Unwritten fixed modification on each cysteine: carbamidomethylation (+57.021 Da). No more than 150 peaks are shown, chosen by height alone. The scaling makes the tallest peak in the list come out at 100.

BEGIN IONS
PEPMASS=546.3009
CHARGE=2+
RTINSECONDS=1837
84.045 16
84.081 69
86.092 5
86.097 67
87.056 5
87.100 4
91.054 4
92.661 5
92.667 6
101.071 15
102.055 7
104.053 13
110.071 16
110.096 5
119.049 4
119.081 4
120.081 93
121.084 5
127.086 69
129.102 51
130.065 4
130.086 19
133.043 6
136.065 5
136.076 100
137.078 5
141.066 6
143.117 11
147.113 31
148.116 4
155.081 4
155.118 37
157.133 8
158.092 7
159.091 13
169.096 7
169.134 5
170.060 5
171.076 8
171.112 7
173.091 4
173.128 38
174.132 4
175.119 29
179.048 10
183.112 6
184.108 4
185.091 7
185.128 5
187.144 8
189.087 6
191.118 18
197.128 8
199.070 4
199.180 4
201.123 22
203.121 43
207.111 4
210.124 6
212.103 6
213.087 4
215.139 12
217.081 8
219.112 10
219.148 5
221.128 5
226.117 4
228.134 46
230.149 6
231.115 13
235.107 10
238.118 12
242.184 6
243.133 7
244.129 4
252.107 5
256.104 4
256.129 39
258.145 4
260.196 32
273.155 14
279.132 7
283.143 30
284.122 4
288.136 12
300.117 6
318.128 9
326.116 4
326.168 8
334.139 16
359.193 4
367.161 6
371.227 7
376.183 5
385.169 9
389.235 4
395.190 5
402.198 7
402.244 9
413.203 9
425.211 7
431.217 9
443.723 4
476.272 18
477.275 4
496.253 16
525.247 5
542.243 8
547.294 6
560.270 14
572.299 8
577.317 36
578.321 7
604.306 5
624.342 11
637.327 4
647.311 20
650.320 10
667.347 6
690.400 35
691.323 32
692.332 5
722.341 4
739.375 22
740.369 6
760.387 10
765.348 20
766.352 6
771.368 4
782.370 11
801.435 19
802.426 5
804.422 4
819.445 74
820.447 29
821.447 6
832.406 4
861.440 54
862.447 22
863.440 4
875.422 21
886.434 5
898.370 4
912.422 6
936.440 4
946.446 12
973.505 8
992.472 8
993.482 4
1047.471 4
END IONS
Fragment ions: 147.113 = y1, 260.196 = y2, 389.235 = y3, 476.272 = y4, 577.317 = y5, 690.400 = y6, 819.445 = y7, 273.155 = b2, 402.198 = b3, 258.145 = b4^2+, 832.406 = b7, 129.102 = y1-18, 130.086 = y1-17, 242.184 = y2-18, 371.227 = y3-18, 801.435 = y7-18, 256.129 = b2-17, 385.169 = b3-17, 300.117 = TSE-18 internal, 318.128 = TSE internal, 84.045 = immonium E-18, 84.081 = immonium K-17, 86.097 = immonium L/I, 102.055 = immonium E, 87.100 = immonium L/I isotope, 148.116 = y1 isotope, 477.275 = y4 isotope, 578.321 = y5 isotope, 820.447 = y7 isotope, 821.447 = y7 2nd isotope
First choice: TK(carb)ELTSELK (90%)
Mods: carbamylation on K2; Molecular formula: C46H82N12O18; Calculated monoisotopic mass: 1090.5870 Da; Precursor error: +0.2 ppm; Bonds covered: 7 of 8; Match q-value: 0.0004; Protein match: Neutrophil gelatinase-associated lipocalin (LCN2, P80188); Position in protein: 161-169; Protein's organism: Homo sapiens; Neutral mass: 1090.587 Da; Residues the ladder does not order: T1-K2

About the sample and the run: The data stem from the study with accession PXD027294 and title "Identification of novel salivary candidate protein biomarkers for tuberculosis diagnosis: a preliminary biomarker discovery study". Material from Homo sapiens was analysed. The sample: material: saliva. Protein cleavage by trypsin. Peptides were fragmented with HCD and the spectra were recorded on Q Exactive.